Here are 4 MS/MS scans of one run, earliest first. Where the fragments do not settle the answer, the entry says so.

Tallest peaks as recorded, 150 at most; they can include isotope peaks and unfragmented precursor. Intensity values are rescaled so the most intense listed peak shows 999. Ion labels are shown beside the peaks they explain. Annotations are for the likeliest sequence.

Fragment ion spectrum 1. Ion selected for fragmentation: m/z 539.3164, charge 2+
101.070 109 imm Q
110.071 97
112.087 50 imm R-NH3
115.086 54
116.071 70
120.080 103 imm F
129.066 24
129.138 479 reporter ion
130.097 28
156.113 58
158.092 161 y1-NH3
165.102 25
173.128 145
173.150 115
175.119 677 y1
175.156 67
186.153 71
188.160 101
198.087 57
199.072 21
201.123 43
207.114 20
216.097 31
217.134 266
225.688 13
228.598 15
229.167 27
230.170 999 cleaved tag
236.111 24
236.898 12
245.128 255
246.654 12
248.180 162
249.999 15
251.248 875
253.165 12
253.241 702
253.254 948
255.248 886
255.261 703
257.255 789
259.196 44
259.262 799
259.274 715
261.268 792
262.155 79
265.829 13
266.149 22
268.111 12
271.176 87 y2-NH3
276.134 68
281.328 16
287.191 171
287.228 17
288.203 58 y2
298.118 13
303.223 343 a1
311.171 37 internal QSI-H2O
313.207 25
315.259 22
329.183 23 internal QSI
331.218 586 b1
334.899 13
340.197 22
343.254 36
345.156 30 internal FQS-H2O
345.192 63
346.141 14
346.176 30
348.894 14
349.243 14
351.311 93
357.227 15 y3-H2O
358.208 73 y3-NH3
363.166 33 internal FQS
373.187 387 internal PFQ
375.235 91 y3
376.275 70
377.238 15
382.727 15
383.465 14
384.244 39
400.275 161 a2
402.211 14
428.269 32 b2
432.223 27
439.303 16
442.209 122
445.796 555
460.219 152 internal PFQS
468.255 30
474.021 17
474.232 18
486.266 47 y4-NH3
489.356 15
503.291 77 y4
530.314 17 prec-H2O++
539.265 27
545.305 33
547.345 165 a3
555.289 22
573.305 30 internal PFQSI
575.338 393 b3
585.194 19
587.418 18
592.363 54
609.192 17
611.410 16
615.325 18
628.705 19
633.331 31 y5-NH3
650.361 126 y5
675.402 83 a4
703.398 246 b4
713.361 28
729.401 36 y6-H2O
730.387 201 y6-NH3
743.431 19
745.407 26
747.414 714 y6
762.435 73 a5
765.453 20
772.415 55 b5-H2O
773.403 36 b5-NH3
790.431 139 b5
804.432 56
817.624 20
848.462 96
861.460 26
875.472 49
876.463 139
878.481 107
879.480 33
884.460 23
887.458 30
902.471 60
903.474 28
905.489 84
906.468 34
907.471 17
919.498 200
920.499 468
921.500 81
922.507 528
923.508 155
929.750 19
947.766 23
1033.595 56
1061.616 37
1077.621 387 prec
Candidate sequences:
1. [TMT6plex]-TPFQSIR | 95%

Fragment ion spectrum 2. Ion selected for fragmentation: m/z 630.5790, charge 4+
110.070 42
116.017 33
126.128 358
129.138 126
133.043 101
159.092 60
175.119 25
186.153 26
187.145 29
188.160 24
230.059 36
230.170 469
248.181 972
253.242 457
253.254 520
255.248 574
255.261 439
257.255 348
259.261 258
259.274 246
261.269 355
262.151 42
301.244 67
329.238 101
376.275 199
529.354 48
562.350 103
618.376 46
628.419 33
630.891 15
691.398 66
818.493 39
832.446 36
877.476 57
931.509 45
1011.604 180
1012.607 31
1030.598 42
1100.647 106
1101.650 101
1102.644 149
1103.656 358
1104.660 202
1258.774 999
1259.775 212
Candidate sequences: unknown

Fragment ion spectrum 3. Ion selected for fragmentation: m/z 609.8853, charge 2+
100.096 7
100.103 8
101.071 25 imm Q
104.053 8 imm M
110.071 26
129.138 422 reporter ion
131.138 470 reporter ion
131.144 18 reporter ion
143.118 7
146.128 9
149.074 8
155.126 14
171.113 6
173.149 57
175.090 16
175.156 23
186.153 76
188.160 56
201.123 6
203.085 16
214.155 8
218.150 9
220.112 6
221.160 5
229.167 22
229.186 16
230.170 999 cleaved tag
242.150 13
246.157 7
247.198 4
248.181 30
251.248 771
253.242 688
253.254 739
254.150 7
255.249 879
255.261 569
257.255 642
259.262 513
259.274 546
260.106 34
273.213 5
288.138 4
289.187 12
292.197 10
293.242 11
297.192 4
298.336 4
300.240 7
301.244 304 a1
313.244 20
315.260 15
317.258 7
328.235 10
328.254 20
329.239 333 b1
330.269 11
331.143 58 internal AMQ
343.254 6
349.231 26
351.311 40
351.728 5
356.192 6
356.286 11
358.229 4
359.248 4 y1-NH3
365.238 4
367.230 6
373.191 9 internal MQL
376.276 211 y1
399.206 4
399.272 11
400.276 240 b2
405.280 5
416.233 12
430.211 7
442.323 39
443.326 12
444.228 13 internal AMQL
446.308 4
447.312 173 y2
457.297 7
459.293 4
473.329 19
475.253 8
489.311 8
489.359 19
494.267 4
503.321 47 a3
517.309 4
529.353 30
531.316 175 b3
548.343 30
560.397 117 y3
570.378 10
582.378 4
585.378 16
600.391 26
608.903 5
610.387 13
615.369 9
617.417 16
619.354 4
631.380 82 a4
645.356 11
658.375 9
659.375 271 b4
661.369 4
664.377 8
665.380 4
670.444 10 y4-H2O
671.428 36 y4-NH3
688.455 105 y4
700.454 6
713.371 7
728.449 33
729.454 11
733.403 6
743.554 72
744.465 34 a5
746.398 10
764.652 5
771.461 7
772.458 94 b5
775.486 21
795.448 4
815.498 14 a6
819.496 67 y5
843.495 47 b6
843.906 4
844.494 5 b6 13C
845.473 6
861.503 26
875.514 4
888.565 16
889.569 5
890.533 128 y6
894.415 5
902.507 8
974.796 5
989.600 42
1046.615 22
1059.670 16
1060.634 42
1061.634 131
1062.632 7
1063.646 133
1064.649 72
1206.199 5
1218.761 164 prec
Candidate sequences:
1. [TMT6plex]-VAMQLAK[TMT6plex] | 90%

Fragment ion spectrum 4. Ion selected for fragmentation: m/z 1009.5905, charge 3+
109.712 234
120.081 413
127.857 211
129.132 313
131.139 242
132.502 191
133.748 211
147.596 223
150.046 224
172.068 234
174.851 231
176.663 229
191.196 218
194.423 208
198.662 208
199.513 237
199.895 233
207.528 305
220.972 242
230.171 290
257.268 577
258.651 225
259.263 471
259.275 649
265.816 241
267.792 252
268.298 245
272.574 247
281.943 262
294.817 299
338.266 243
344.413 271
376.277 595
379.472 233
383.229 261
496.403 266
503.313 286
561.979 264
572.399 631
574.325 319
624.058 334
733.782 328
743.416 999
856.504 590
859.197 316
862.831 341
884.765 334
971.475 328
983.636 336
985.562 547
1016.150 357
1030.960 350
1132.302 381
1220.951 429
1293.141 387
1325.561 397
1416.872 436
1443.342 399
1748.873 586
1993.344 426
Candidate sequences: unidentified

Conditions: Organism(s): Mytilus galloprovincialis. Sample details: material: oocytes; multiplexed conditions: seawater control, DMSO 1.5 M, ethylene glycol 1.5 M, each cryoprotectant with flash freezing or monitored slow freezing; fraction: 7. Peptides were generated by digestion with trypsin. Run on LTQ Orbitrap Elite.